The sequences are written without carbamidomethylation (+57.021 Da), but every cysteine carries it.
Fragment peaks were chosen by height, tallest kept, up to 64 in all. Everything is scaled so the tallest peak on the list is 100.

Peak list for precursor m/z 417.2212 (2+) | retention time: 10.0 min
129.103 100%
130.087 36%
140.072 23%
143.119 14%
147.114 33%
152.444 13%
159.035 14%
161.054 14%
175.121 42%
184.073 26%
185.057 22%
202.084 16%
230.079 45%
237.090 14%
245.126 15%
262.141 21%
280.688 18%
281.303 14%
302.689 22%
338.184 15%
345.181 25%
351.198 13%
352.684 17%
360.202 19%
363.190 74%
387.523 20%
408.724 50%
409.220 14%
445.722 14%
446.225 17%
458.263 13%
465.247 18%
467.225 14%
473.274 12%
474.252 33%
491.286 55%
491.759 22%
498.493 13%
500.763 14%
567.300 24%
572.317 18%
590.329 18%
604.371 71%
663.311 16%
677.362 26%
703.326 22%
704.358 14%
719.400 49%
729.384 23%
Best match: NDLKTDK 0.99
Modified residues: none
Molecular formula: C34H60N10O14
Monoisotopic mass: 832.4290 Da
Precursor error: -1.4 ppm
Intensity explained: 48%
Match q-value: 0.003
Residues whose order the peaks leave open: none
Peak identities: y1 +K at 147.114, y2 +D at 262.141, y3 +T at 363.190, y4 +K at 491.286, y5 +L at 604.371, y5^2 at 302.689, y6 +D at 719.400, y6^2 at 360.202, b2 +ND at 230.079, y1-H2O at 129.103, y1-NH3 at 130.087, y3-H2O at 345.181, y4-H2O at 473.274, y6-H2O^2 at 351.198, a2 at 202.084, int DLKT at 458.263

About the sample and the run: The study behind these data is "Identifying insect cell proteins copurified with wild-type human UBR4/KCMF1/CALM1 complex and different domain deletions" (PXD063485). Sample origin: Trichoplusia ni. Sample details: strain: High Five cells; material: purified recombinant human UBR4/KCMF1/CALM1 complex with copurified insect proteins; extract: HisTrap affinity and size-exclusion purification. Peptides were generated by digestion with trypsin. Instrument used: Orbitrap Exploris 480. Fragmentation used: HCD.